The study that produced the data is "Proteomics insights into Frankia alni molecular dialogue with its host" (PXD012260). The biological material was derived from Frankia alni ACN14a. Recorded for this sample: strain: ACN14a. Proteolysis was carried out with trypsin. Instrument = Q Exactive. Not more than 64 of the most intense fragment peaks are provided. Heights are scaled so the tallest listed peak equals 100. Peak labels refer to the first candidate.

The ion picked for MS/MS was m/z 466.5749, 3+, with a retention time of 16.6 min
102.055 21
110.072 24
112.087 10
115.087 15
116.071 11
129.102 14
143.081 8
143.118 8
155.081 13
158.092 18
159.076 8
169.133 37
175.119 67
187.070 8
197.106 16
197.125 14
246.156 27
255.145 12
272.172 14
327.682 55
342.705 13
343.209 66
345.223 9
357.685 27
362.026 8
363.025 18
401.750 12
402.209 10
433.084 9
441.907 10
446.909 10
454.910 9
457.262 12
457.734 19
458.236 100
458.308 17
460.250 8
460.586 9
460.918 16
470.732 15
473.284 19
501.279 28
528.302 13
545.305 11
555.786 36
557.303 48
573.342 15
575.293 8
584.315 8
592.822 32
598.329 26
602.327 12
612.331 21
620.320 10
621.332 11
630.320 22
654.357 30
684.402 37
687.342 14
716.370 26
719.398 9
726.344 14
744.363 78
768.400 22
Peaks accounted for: E immonium = 102.055; R-NH3 immonium = 112.087; internal GP = 155.081; y1-NH3 = 158.092; internal GT = 159.076; y1 = 175.119; internal EG = 187.070; y2-NH3 = 255.145; y2 = 272.172; y6++ = 327.682; y3 = 343.209; b4 = 402.209; y4 = 458.236; a5 = 473.284; b5 = 501.279; y5 = 557.303; a6 = 602.327; b6 = 630.320; y6 = 654.357; b7 = 687.342; a8 = 716.370; b8 = 744.363; y8 = 768.400
Candidate sequences:
#1 SRGTVEGGPVDAPR: 0.99
Formula: C57H96N20O21; Monoisotopic mass: 1396.7059 Da; Bonds covered: 10 of 13; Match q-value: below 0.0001; Species: Frankia alni; Neutral mass: 1396.703 Da